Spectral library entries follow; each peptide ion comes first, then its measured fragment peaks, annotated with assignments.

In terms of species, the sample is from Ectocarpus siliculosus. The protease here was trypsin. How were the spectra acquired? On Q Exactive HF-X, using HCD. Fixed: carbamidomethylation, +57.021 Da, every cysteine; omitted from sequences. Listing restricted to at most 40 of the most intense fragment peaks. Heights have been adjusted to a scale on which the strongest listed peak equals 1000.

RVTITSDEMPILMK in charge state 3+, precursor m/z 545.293
120.081[254] b2-NH3^2
123.117[617]
129.102[560] y1-H2O
130.086[156] y1-NH3
136.076[454]
143.094[205]
145.049[126]
147.113[278] y1
171.149[137]
175.119[146]
183.149[165]
184.133[137]
187.144[657]
202.107[1000]
210.025[241]
211.144[172]
215.139[316]
216.122[181]
267.116[213]
284.186[290]
284.683[406]
304.162[218]
324.227[232] internal PIL
346.149[356]
357.225[135] b3
384.736[187]
391.238[169] y3
426.278[135]
446.259[134]
447.258[192]
470.309[298] b4
485.287[360]
571.359[132] b5
601.374[541] y5
681.366[150]
732.414[149] y6
773.414[289] b7
794.445[139]
815.403[360]
902.457[362] b8
Certainty: 99%

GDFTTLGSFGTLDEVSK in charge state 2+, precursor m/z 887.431
129.102[209] y1-H2O
136.076[177]
147.113[120] y1
175.119[119]
185.092[174]
185.128[101]
187.144[97]
231.115[122] internal FT-H2O
234.145[226] y2
249.124[116] internal FT
286.139[138]
314.133[102]
320.124[162] b3
332.161[123]
403.159[170] b4-H2O
421.171[170] b4
443.172[108]
462.257[148] y4
486.196[198]
504.208[236] b5-H2O
550.300[106]
577.280[182] y5
599.280[146]
617.292[152] b6-H2O
665.324[144]
690.367[108] y6
780.351[327]
791.420[123] y7
848.435[398] y8
893.433[220]
995.504[243] y9
1040.502[172]
1082.535[271] y10
1121.552[108] y11-H2O
1127.527[139]
1139.557[1000] y11
1241.577[211]
1252.637[320] y12
1294.148[118]
1353.689[171] y13
Certainty: 99%

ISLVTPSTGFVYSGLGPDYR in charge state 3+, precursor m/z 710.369
171.113[82] internal GL
173.129[121] a2
175.119[148] y1
185.165[67]
201.124[257] b2
202.107[94]
223.108[70]
268.130[83]
290.114[80]
296.197[306] b3-H2O
314.207[157] b3
338.182[1000] y2
383.231[116]
385.280[71] a4
413.278[75] b4
462.237[82]
490.229[126] internal PSTGF
496.312[106] b5-H2O
514.324[84] b5
550.262[319] y4
561.300[93]
589.296[180] internal PSTGFV
607.283[944] y5
690.348[110]
720.370[202] y6
721.365[78]
752.367[81]
777.390[662] y7
794.405[105]
808.394[81] y15^2
838.460[72] b9-H2O
856.480[132] b9
864.420[725] y8
867.407[75]
985.520[65]
1003.546[156] b10
1027.485[641] y9
1102.604[134] b11
1126.550[127] y10
1330.632[65] y12
Certainty: 99%